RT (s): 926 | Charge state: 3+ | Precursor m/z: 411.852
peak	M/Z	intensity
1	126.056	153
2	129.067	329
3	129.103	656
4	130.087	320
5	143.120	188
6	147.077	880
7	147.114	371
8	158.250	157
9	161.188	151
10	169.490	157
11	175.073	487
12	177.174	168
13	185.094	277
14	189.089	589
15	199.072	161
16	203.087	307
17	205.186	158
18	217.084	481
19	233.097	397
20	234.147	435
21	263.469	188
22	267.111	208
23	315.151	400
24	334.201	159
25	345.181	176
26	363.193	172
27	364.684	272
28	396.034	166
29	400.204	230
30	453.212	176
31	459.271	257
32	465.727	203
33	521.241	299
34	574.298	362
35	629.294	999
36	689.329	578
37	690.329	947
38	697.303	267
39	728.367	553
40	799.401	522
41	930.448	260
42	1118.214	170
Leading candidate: SSEMAVHEESK
Estimated confidence: 99%
Modified residues: none
Monoisotopic mass: 1232.5343 Da
Matched intensity: 62%
Cleavages seen: 8 of 10
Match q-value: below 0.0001
Neutral mass: 1232.534 Da
Fragment matches: y1 (147.11); y2 (234.15); y3 (363.19); y5 (629.29); y5(2+) (315.15); y6 (728.37); y6(2+) (364.68); y7 (799.40); y7(2+) (400.20); y8 (930.45); y8(2+) (465.73); b2 (175.07); y1-H2O (129.10); y1-NH3 (130.09); y3-H2O (345.18); y9-H2O(2+) (521.24); a2 (147.08); internal SE-CO (189.09); internal SE-H2O (199.07); internal MA (203.09); internal SE (217.08); internal HE (267.11)

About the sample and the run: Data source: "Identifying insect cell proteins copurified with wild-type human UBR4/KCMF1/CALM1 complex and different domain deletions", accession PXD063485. organism=Trichoplusia ni. The sample: strain: High Five cells; material: purified recombinant human UBR4/KCMF1/CALM1 complex with copurified insect proteins; extract: HisTrap affinity and size-exclusion purification. Digestion protease: trypsin. Acquired on Orbitrap Exploris 480 with HCD.